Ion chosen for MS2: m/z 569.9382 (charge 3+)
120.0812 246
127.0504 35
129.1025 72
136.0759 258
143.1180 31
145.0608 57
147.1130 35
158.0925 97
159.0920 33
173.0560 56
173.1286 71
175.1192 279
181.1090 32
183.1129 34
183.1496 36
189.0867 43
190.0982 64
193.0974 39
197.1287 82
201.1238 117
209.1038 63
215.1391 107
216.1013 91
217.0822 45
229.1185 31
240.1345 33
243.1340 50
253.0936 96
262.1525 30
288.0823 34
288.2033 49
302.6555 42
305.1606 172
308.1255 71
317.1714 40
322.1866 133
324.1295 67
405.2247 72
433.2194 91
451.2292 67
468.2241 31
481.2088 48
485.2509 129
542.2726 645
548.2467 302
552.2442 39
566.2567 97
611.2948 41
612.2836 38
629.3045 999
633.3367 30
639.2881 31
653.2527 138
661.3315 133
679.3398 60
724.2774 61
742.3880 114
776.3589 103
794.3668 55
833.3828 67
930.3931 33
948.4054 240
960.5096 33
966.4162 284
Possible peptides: {"ELAHDLDGDLSGYFR": 0.99}
Chemical formula: C75H110N20O26
From protein: Annexin (EmuJ_000193700, A0A087W0H7)
Location: 78-92
Taxon: Echinococcus multilocularis
Precursor neutral mass: 1706.793 Da
Ions assigned: 120.08 Imm-F | 127.05 internal-SG-H2O | 136.08 Imm-Y | 145.06 internal-SG | 158.09 y1-NH3 | 173.06 internal-DG | 173.13 internal-LS-CO | 175.12 y1 | 181.11 internal-AH-CO | 183.11 internal-LS-H2O | 201.12 internal-LS | 209.10 internal-AH | 215.14 a2 | 229.12 internal-DL | 243.13 b2 | 253.09 internal-HD | 288.08 internal-DGD | 305.16 y2-NH3 | 308.13 internal-SGY | 322.19 y2 | 324.13 internal-AHD | 433.22 b4-H2O | 451.23 b4 | 468.22 y3-NH3 | 485.25 y3 | 542.27 y4 | 548.25 b5-H2O | 566.26 b5 | 611.29 y5-H2O | 612.28 b12^2+ | 629.30 y5 | 661.33 b6-H2O | 679.34 b6 | 742.39 y6 | 776.36 b7-H2O | 794.37 b7 | 833.38 b8-H2O | 948.41 b9-H2O | 966.42 b9

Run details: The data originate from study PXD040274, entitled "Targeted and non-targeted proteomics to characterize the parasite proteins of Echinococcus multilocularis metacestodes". Sample: Echinococcus multilocularis. Conditions of this sample: material: metacestode vesicle tissue; method: nanoLC C18, Q Exactive, data-dependent label-free. Protease used: trypsin. For these spectra the fragmentation method was HCD.